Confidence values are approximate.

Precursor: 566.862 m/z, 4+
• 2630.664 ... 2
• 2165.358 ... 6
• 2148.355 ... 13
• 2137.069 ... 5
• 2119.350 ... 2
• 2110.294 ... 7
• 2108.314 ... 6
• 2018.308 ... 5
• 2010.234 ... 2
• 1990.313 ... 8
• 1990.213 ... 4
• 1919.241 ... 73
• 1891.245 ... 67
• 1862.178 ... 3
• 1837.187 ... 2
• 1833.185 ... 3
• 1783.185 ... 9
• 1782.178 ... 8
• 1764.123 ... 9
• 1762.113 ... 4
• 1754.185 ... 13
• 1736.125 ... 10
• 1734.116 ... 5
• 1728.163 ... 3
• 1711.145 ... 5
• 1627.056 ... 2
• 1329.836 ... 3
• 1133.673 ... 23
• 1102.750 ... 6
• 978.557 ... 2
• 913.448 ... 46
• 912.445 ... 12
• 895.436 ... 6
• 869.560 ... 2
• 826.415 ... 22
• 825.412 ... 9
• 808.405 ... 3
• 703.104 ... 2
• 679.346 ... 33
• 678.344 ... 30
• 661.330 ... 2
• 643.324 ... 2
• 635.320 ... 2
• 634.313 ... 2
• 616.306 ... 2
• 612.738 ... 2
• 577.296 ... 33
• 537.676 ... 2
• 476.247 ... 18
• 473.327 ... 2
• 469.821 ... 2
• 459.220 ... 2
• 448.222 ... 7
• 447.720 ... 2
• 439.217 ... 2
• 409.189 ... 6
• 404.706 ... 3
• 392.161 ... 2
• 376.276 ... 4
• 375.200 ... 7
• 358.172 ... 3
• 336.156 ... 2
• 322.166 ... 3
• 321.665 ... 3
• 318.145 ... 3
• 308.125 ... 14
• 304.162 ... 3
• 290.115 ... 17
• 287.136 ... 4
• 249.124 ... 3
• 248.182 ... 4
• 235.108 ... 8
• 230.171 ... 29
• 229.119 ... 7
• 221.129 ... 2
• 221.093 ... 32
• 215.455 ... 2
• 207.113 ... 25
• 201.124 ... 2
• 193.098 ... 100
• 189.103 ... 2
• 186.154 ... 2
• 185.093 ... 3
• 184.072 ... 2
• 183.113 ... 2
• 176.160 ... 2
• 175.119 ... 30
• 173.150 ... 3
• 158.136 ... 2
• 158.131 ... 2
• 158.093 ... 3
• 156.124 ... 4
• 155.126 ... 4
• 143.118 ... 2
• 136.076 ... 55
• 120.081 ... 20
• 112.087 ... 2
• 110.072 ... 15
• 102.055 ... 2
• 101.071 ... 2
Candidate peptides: {"[TMT6plex]-SK[TMT6plex]AK[TMT6plex]PPK[TMT6plex]GAHVEV": "90%"}
Modifications: a TMT 6/10/11-plex tag on the N-terminus, a TMT 6/10/11-plex tag on K2, a TMT 6/10/11-plex tag on K4 and a TMT 6/10/11-plex tag on K7
Theoretical neutral mass: 2263.4188 Da
Intensity explained: 25%
Backbone bonds with an ion: 5 of 12
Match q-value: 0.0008
From protein: Structural maintenance of chromosomes protein 2 (SMC2, O95347)
Species: Homo sapiens
Observed mass: 2263.419 Da
Ions assigned:
immonium E: 102.06
immonium H: 110.07
y2-H2O: 229.12
intact tag: 230.17
b4: 1102.75
b8: 1711.15
a9: 1754.19
b9: 1782.18
b9 iso1: 1783.19
a10: 1891.25
b10: 1919.24
a11: 1990.31
b11: 2018.31

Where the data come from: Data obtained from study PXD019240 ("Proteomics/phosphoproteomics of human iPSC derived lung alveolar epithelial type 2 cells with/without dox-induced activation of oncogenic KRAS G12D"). The biological source of the sample is Homo sapiens. Sample details: strain: iPSC line with NKX2-1 GFP and SFTPC tdTomato reporters; material: iPSC-derived alveolar epithelial type 2 cells; genotype: doxycycline-inducible KRAS G12D in AAVS1; extract: whole proteome; tmt mix: doxycycline vs vehicle. Digestion was done with trypsin. The data come from Q Exactive HF-X. Processing: isotope clusters collapsed and converted to charge 1; other peaks left as measured.